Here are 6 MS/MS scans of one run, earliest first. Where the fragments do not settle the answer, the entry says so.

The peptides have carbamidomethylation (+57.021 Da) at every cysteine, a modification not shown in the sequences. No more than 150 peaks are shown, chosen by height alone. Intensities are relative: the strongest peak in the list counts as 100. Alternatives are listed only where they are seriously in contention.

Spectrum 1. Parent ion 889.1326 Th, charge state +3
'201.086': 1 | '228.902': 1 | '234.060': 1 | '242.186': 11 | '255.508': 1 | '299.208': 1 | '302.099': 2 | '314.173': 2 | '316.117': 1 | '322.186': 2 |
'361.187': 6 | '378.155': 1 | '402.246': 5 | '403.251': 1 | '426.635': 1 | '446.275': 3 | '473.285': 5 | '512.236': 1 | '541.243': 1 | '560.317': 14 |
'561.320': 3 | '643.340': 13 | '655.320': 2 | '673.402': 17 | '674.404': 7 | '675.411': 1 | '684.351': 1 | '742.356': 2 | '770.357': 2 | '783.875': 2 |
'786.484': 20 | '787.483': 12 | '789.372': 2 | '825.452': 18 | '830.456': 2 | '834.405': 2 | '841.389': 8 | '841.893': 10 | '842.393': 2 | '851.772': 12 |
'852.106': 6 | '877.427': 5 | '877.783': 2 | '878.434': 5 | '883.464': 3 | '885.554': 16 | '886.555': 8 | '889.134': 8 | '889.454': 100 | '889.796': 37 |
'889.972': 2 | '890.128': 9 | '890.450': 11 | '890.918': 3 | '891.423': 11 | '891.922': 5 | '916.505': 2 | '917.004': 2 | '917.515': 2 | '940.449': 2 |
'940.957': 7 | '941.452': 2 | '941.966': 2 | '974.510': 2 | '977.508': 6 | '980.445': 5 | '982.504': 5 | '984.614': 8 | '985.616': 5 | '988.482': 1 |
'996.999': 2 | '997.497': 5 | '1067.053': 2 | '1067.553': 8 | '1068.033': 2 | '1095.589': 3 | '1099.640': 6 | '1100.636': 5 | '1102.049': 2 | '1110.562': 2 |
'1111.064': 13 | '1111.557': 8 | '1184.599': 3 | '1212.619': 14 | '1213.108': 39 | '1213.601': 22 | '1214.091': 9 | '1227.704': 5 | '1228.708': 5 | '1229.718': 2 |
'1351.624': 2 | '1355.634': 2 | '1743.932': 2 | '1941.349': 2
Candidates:
  IKGFSGEDATPALEGADVVLISAGVAR with a sodium ion in place of a proton (+21.982 Da) (unlocalised) | 90%
Species: Escherichia coli; Observed mass: 2664.376 Da
Assignments: 786.484 = y8, 673.402 = y7, 885.554 = y9, 560.317 = y6, 1212.619 = y25(2+), 787.483 = y8 M+1, 242.186 = b2, 841.893 = b17(2+) M+1, 886.555 = y9 M+1, 841.389 = b17(2+), 889.134 = parent(3+), 984.614 = y10, 674.404 = y7 M+1, 1099.640 = y11, 1227.704 = y13, 1100.636 = y11 M+1, 402.246 = y4, 1228.708 = y13 M+1, 473.285 = y5, 985.616 = y10 M+1, 890.918 = b18(2+), 883.464 = parent-NH3(3+), 561.320 = y6 M+1, 446.275 = b4, 1110.562 = y23(2+), 917.004 = y19(2+) M+1, 1067.053 = y22(2+), 830.456 = y17(2+), 842.393 = b17(2+) M+2, 916.505 = y19(2+), 940.449 = b19(2+), 302.099 = internal GED, 1229.718 = y13 M+2, 1743.932 = y18-NH3, 834.405 = b8, 1102.049 = y23-NH3(2+), 996.999 = b20(2+), 783.875 = b16(2+), 314.173 = internal DVV, 403.251 = y4 M+1, 988.482 = b10-H2O, 316.117 = internal EDA, 675.411 = y7 M+2, 299.208 = b3

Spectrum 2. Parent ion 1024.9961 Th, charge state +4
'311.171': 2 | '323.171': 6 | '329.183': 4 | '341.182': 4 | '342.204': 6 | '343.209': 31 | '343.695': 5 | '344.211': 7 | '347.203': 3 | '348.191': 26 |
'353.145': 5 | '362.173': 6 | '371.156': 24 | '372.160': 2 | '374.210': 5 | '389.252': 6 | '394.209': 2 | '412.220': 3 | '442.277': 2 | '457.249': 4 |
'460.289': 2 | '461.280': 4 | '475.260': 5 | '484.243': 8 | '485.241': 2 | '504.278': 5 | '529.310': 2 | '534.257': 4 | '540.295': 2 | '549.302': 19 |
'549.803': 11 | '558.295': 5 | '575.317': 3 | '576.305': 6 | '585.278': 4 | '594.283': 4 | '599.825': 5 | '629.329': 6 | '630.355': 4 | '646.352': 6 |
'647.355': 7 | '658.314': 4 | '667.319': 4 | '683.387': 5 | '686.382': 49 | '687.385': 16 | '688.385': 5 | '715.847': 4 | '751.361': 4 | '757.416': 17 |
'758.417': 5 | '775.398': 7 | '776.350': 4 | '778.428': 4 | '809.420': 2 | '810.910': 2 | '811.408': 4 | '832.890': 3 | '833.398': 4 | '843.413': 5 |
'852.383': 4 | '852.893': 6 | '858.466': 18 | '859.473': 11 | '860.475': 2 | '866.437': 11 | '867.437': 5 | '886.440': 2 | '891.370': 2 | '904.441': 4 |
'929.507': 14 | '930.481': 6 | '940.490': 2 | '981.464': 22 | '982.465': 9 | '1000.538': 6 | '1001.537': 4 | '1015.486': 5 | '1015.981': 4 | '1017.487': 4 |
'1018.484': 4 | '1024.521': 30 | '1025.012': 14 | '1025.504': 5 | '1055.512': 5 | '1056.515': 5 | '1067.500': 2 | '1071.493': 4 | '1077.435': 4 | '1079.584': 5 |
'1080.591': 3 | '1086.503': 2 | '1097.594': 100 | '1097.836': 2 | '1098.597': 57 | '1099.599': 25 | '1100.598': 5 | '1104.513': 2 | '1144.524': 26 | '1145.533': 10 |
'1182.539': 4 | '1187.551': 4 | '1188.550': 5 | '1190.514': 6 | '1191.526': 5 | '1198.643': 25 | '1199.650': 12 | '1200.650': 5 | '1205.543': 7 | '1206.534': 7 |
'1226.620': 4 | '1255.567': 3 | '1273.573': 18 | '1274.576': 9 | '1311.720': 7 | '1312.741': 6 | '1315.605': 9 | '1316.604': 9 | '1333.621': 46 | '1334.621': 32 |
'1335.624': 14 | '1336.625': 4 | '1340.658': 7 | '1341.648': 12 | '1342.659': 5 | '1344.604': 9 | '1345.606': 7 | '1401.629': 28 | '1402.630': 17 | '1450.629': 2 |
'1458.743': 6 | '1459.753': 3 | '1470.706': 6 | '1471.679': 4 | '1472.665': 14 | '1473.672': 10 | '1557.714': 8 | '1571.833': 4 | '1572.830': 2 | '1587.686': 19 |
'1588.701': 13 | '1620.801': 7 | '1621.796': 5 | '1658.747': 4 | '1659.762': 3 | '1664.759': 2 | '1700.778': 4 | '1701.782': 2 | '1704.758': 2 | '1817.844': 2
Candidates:
  YVIGHLCSSSTQPASDIYEDEGILM[Oxidation]ITPAATAPELTAR with an M+3 precursor | 99%
Modifications: oxidation on M25; Observed mass: 4095.955 Da (M+3 peak); Residues whose order the peaks leave open: Y1-L6, S15-D16, I17-I23, P33-E34, T36-R38
Assignments: 1097.594 = y11, 1098.597 = y11 M+1, 686.382 = y6, 1333.621 = b12, 1334.621 = b12 M+1, 1198.643 = y12, 1099.599 = y11 M+2, 371.156 = internal PASD, 981.464 = b18-H2O(2+), 549.302 = y11(2+), 858.466 = y8, 757.416 = y7, 687.385 = y6 M+1, 1335.624 = b12 M+2, 929.507 = y9, 1199.650 = y12 M+1, 549.803 = y11(2+) M+1, 859.473 = y8 M+1, 1316.604 = b12-NH3, 1315.605 = b12-H2O, 484.243 = internal PASDI, 1205.543 = b11, 1311.720 = y13, 647.355 = y13-H2O(2+), 852.893 = b16(2+) M+1, 362.173 = internal M[Oxidation]IT, 1000.538 = y10, 1458.743 = y14, 599.825 = y12(2+), 1188.550 = b11-H2O M+1, 374.210 = internal ILM[Oxidation], 1079.584 = y11-H2O, 343.695 = y6(2+), 683.387 = b6, 688.385 = y6 M+2, 1200.650 = y12 M+2, 758.417 = y7 M+1, 1100.598 = y11 M+3, 475.260 = internal LM[Oxidation]IT, 843.413 = b7, 341.182 = internal TPAA, 1571.833 = y15, 1018.484 = b9 M+1, 1017.487 = b9, 1001.537 = y10 M+1, 1336.625 = b12 M+3, 852.383 = b16(2+), 594.283 = b11-H2O(2+), 751.361 = b14(2+), 658.314 = b12-H2O(2+), 667.319 = b12(2+), 715.847 = b13(2+), 1187.551 = b11-H2O, 347.203 = y3, 412.220 = internal PAATA, 1459.753 = y14 M+1, 1080.591 = y11-H2O M+1, 442.277 = y4-H2O, 1817.844 = b34(2+), 1572.830 = y15 M+1, 540.295 = y11-H2O(2+), 372.160 = internal PASD M+1, 460.289 = y4, 1104.513 = b10, 860.475 = y8 M+2, 1086.503 = b10-H2O

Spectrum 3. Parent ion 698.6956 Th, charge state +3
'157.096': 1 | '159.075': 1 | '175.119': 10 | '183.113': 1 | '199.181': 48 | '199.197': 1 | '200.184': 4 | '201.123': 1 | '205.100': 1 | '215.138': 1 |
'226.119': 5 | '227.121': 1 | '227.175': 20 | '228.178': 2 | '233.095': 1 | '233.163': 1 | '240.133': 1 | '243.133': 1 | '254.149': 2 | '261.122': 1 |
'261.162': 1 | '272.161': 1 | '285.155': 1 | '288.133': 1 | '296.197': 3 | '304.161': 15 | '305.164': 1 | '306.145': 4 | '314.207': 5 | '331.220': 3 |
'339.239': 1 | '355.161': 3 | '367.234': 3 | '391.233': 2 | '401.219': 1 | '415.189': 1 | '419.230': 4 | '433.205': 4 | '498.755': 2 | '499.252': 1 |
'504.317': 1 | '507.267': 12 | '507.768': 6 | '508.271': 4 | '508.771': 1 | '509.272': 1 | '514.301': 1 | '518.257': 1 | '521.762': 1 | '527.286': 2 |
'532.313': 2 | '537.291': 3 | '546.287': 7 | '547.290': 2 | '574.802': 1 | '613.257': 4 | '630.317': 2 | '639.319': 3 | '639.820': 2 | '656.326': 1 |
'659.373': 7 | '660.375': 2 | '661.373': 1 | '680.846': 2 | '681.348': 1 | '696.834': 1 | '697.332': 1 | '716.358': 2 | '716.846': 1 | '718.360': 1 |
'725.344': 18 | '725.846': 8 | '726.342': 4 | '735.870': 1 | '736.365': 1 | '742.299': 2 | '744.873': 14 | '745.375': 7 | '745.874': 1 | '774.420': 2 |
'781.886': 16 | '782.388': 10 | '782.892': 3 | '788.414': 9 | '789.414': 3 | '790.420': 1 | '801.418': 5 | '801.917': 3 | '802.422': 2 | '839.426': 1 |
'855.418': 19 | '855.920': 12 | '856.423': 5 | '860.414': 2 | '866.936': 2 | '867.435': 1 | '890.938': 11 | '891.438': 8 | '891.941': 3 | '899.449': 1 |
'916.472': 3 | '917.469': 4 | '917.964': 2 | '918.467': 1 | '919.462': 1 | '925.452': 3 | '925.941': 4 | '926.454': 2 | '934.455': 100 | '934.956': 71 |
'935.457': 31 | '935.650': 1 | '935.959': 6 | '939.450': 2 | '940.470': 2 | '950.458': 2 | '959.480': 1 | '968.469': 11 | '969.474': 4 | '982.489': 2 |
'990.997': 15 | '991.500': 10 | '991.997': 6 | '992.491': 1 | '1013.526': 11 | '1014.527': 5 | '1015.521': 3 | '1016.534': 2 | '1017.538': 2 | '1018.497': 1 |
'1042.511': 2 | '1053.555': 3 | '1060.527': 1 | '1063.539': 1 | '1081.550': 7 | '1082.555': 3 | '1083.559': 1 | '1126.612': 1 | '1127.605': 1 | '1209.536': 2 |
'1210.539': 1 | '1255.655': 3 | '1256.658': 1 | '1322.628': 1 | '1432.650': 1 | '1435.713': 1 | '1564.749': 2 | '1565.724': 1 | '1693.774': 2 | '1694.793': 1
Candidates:
  ILSAFIGDEIPQEILEER plus a sodium ion in place of a proton (+21.982 Da), site not determined | 90%
Species: Escherichia coli; Observed mass: 2093.065 Da
Assignments: 934.455 = y16(2+), 934.956 = y16(2+) M+1, 199.181 = a2, 935.457 = y16(2+) M+2, 227.175 = b2, 855.418 = y14(2+), 725.344 = y12(2+), 781.886 = y13(2+), 990.997 = y17(2+), 304.161 = y2, 855.920 = y14(2+) M+1, 507.267 = y8(2+), 968.469 = b9, 890.938 = y15(2+), 1013.526 = y8, 991.500 = y17(2+) M+1, 782.388 = y13(2+) M+1, 175.119 = y1, 788.414 = y6, 891.438 = y15(2+) M+1, 725.846 = y12(2+) M+1, 546.287 = y4, 659.373 = y5, 1081.550 = b10, 991.997 = y17(2+) M+2, 507.768 = y8(2+) M+1, 935.959 = y16(2+) M+3, 856.423 = y14(2+) M+2, 1014.527 = y8 M+1, 226.119 = internal PQ, 314.207 = b3, 419.230 = internal LSAF, 969.474 = b9 M+1, 306.145 = internal SAF, 917.469 = y7 M+1, 433.205 = y3, 200.184 = a2 M+1, 925.941 = y16-NH3(2+), 726.342 = y12(2+) M+2, 508.271 = y8(2+) M+2, 916.472 = y7, 1082.555 = b10 M+1, 1053.555 = a10, 355.161 = internal PQE, 1255.655 = y10, 789.414 = y6 M+1, 925.452 = y16-H2O(2+), 367.234 = b4-H2O, 296.197 = b3-H2O, 782.892 = y13(2+) M+2, 891.941 = y15(2+) M+2, 498.755 = y8-NH3(2+), 982.489 = y17-NH3(2+), 660.375 = y5 M+1, 547.290 = y4 M+1, 940.470 = a9, 532.313 = b5, 254.149 = internal LSA-H2O, 228.178 = b2 M+1, 950.458 = b9-H2O, 1256.658 = y10 M+1, 696.834 = y11(2+), 514.301 = b5-H2O, 839.426 = b8, 918.467 = y7 M+2, 899.449 = y7-NH3, 243.133 = internal EI, 288.133 = internal SAF-H2O, 504.317 = a5, 508.771 = y8(2+) M+3, 1126.612 = y9, 305.164 = y2 M+1, 1435.713 = b13, 201.123 = internal LS, 261.162 = internal FI, 1063.539 = b10-H2O, 215.138 = internal EI-CO, 697.332 = y11(2+) M+1, 790.420 = y6 M+2, 661.373 = y5 M+2, 227.121 = internal PQ M+1, 1432.650 = y12-NH3, 415.189 = y3-H2O, 992.491 = y17(2+) M+3, 183.113 = internal LS-H2O, 499.252 = y8-NH3(2+) M+1, 1083.559 = b10 M+2, 159.075 = internal SA, 272.161 = internal LSA, 233.163 = internal FI-CO

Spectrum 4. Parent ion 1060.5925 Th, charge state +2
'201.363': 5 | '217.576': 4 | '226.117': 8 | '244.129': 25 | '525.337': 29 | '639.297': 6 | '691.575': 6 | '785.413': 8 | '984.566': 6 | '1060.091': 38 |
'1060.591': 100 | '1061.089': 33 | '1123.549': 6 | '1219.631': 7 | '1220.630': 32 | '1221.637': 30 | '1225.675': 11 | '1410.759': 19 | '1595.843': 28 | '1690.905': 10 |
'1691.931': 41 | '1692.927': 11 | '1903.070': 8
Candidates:
  APMILALANPEPEILPPLAK with a sodium ion in place of a proton (+21.982 Da); the site is not settled | 40%
Observed mass: 2119.170 Da
Assignments: 1060.591 = parent(2+), 1061.089 = parent(2+) M+1, 525.337 = y5, 1595.843 = b15, 1410.759 = y13, 1225.675 = y11

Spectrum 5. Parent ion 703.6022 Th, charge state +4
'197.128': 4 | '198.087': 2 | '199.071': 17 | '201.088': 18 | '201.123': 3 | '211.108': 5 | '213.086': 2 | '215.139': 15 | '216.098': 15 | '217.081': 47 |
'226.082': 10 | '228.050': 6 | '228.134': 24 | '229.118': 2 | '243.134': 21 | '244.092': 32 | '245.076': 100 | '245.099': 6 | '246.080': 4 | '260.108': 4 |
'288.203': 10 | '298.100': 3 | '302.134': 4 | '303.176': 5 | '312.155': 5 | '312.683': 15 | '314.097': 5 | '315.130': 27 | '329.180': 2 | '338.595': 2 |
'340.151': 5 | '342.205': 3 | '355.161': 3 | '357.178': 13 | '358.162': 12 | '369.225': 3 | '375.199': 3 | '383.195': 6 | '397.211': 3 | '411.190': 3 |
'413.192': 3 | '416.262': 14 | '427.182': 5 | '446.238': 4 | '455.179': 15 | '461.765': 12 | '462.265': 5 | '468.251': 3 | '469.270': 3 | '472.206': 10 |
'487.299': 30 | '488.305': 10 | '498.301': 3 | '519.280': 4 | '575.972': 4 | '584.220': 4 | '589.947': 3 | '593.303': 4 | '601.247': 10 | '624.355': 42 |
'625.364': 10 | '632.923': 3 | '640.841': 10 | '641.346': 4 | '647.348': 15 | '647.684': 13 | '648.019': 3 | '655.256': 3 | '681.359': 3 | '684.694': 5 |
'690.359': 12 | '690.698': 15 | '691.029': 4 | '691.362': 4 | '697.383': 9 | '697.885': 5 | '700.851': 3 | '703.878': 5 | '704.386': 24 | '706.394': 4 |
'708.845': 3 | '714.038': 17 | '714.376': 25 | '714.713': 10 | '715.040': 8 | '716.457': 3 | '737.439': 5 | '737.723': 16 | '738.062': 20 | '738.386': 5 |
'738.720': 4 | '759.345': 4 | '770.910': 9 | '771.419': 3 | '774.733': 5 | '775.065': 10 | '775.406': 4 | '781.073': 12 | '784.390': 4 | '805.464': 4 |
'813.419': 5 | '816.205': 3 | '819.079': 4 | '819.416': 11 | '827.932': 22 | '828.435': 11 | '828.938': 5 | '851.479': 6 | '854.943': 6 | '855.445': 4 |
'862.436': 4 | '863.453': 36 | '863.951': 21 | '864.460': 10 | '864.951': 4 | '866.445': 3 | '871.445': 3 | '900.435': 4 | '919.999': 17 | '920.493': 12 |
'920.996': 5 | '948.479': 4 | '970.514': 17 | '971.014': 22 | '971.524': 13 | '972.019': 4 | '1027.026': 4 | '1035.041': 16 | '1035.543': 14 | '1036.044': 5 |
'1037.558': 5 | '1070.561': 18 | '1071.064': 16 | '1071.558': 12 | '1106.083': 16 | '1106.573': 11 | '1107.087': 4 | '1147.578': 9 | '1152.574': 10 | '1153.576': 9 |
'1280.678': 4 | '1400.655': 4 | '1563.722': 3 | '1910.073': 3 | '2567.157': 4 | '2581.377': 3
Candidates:
  N[Deamidated]ELNEAAETLANFLKDDANIHAIQR | 45%
  NELN[Deamidated]EAAETLANFLKDDANIHAIQR | 35%
These differ only in where the modification sits.
Observed mass: 2810.380 Da
Assignments, assuming the first: 245.076 = b2, 217.081 = a2, 624.355 = y5, 863.453 = y15(2+), 244.092 = internal NE, 487.299 = y4, 315.130 = internal NEA, 714.376 = y19(3+) M+1, 228.134 = internal LN, 971.014 = y17(2+) M+1, 827.932 = y14(2+), 863.951 = y15(2+) M+1, 243.134 = internal EL, 738.062 = y20(3+) M+1, 1070.561 = y19(2+), 201.088 = internal EA, 714.038 = y19(3+), 970.514 = y17(2+), 919.999 = y16(2+), 737.723 = y20(3+), 1071.064 = y19(2+) M+1, 1035.041 = y18(2+), 1106.083 = y20(2+), 690.698 = y18(3+) M+1, 312.683 = y5(2+), 647.348 = y17(3+), 216.098 = internal NE-CO, 215.139 = internal TL, 455.179 = b4-NH3, 1035.543 = y18(2+) M+1, 416.262 = y3, 971.524 = y17(2+) M+2, 357.178 = internal ELN, 647.684 = y17(3+) M+1, 461.765 = y8(2+), 358.162 = b3, 1071.558 = y19(2+) M+2, 920.493 = y16(2+) M+1, 690.359 = y18(3+), 828.435 = y14(2+) M+1, 819.416 = y14-NH3(2+), 472.206 = b4, 226.082 = internal NE-H2O, 864.460 = y15(2+) M+2, 640.841 = y11(2+), 1152.574 = y10, 601.247 = b5, 714.713 = y19(3+) M+2, 625.364 = y5 M+1, 488.305 = y4 M+1, 697.383 = y12(2+), 1153.576 = y10 M+1, 770.910 = y13(2+), 854.943 = y15-NH3(2+), 851.479 = y7, 228.050 = b2-NH3, 1037.558 = y9, 697.885 = y12(2+) M+1, 462.265 = y8(2+) M+1, 828.938 = y14(2+) M+2, 920.996 = y16(2+) M+2, 737.439 = y6, 340.151 = b3-H2O, 303.176 = y2, 1036.044 = y18(2+) M+2, 855.445 = y15-NH3(2+) M+1, 972.019 = y17(2+) M+3, 584.220 = b5-NH3, 446.238 = internal LANF, 246.080 = b2 M+1, 302.134 = internal AET, 1280.678 = y11, 641.346 = y11(2+) M+1, 197.128 = internal TL-H2O, 1400.655 = b13-H2O, 691.362 = y18(3+) M+3, 519.280 = y9(2+), 691.029 = y18(3+) M+2, 575.972 = y15(3+), 648.019 = y17(3+) M+2, 655.256 = b6-NH3, 369.225 = y6(2+)

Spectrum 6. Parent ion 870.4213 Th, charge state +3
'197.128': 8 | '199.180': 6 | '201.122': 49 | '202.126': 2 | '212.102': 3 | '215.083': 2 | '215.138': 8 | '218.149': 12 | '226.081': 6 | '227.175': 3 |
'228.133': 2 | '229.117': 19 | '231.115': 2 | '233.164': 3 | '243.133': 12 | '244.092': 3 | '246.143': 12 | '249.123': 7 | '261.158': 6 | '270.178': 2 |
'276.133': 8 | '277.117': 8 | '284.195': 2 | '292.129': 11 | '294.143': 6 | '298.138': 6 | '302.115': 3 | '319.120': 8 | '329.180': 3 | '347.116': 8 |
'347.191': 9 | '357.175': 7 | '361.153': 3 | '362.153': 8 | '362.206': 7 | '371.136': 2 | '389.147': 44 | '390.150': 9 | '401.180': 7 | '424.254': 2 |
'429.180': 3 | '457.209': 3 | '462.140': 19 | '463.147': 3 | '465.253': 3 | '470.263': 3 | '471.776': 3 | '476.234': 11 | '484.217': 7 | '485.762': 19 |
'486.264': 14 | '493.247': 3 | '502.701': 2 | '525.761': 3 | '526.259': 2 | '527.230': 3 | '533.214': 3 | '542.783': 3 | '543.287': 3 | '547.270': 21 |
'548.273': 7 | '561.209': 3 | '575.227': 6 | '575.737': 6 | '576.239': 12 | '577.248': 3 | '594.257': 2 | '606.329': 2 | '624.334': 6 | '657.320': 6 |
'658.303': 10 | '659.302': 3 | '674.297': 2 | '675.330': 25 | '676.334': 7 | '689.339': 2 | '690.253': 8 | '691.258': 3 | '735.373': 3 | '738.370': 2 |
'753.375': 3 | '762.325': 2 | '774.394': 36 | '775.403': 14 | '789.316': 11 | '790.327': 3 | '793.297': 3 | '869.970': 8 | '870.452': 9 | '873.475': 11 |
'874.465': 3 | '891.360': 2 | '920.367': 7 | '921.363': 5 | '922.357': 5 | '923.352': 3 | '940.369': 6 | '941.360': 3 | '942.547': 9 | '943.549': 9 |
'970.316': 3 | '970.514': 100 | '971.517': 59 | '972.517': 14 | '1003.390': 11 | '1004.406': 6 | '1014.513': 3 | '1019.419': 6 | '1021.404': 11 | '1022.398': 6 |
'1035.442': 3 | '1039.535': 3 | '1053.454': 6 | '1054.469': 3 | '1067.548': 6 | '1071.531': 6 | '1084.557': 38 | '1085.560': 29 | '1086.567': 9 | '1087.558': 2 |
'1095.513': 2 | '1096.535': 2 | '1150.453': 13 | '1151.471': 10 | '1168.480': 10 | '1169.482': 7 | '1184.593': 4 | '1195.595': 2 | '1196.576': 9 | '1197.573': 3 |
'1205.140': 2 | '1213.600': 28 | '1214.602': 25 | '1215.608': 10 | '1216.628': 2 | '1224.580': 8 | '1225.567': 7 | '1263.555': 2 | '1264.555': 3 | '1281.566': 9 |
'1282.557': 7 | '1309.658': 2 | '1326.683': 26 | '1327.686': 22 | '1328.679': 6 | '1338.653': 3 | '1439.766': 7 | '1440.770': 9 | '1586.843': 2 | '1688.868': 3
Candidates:
  DLCWDVMTFIIENPVVQAEEAK with an M+2 precursor | 99%
Modifications: only the fixed ones; Species: Escherichia coli; Observed mass: 2608.242 Da (M+2 peak); Residues whose order the peaks leave open: D1-L2, P14-V15, A21-K22
Assignments: 970.514 = y9, 971.517 = y9 M+1, 201.122 = a2, 389.147 = b3, 1084.557 = y10, 774.394 = y7, 1085.560 = y10 M+1, 1213.600 = y11, 1326.683 = y12, 1214.602 = y11 M+1, 675.330 = y6, 1327.686 = y12 M+1, 547.270 = y5, 462.140 = internal CWD, 229.117 = b2, 485.762 = y9(2+), 486.264 = y9(2+) M+1, 972.517 = y9 M+2, 775.403 = y7 M+1, 243.133 = internal IE, 218.149 = y2, 1003.390 = b8-H2O, 476.234 = y4, 1021.404 = b8, 789.316 = b6, 658.303 = y6-NH3, 1215.608 = y11 M+2, 1168.480 = b9, 1281.566 = b10, 1440.770 = y13 M+1, 1196.576 = y11-NH3, 347.191 = y3, 1086.567 = y10 M+2, 390.150 = b3 M+1, 215.138 = internal IE-CO, 197.128 = internal PV, 690.253 = b5, 347.116 = internal CW, 319.120 = internal CW-CO, 676.334 = y6 M+1, 548.273 = y5 M+1, 401.180 = internal WDV, 357.175 = internal IEN, 1169.482 = b9 M+1, 920.367 = b7, 249.123 = internal TF, 362.206 = internal TFI, 1439.766 = y13, 226.081 = internal EN-H2O, 261.158 = internal FI, 657.320 = y6-H2O, 1328.679 = y12 M+2, 575.227 = b4, 199.180 = internal II-CO, 624.334 = internal PVVQAE, 921.363 = b7 M+1, 1197.573 = y11-NH3 M+1, 561.209 = internal CWDV, 493.247 = internal MTFI, 302.115 = internal WD, 542.783 = y10(2+), 543.287 = y10(2+) M+1, 659.302 = y6-NH3 M+1, 233.164 = internal FI-CO, 463.147 = internal CWD M+1, 244.092 = internal EN, 691.258 = b5 M+1, 329.180 = y3-H2O, 227.175 = internal II, 361.153 = a3, 212.102 = internal NP, 1264.555 = b10-H2O M+1, 202.126 = a2 M+1, 1195.595 = y11-H2O, 371.136 = b3-H2O, 1309.658 = y12-NH3, 1263.555 = b10-H2O, 228.133 = internal VQ, 231.115 = internal VM, 424.254 = internal PVVQ, 1586.843 = y14

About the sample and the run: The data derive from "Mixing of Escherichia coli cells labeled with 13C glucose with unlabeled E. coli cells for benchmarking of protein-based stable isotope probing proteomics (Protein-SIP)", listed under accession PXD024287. The sample derives from Escherichia coli. Sample details: strain: K-12; material: cell pellet; medium: M9 minimal medium with glucose. Cleaved with trypsin. Fragmentation by HCD; spectra measured on Q Exactive Plus.